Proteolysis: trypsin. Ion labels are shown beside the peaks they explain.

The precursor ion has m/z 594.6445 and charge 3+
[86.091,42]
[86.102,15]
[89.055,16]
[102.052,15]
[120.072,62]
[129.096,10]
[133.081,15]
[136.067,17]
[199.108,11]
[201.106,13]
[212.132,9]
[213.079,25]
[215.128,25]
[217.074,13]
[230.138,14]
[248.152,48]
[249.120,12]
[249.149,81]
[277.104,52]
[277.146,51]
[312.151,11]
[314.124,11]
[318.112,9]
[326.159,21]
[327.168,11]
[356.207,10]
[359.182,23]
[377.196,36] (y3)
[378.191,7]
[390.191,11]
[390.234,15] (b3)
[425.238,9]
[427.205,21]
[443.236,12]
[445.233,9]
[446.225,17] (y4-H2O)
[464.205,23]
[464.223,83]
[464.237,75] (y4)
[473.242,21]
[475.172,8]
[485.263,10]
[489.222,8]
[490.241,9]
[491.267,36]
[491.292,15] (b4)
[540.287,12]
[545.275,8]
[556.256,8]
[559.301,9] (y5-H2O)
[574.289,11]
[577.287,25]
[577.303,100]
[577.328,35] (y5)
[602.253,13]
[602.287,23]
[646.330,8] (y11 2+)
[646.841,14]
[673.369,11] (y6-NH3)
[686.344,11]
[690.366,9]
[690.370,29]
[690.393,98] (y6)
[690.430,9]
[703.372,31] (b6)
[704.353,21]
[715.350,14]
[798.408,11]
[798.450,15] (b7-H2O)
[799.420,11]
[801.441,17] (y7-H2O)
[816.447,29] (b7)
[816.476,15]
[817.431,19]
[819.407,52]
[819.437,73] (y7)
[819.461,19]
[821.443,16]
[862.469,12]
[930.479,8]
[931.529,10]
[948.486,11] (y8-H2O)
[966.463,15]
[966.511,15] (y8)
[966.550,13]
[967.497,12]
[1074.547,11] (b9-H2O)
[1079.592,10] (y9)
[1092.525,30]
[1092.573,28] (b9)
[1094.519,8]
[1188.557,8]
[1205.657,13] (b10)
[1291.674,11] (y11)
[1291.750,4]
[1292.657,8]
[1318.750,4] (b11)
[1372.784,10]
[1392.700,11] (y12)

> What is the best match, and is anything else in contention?
YILTPDIFEILSETK 0.99

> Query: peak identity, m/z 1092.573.
The ion at m/z 1092.573 is b9, corresponding to the first 9 residues (YILTPDIFE), charge 1+.

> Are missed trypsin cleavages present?
Zero missed sites.

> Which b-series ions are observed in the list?
b3, b4, b6, b7, b9, b10 and b11.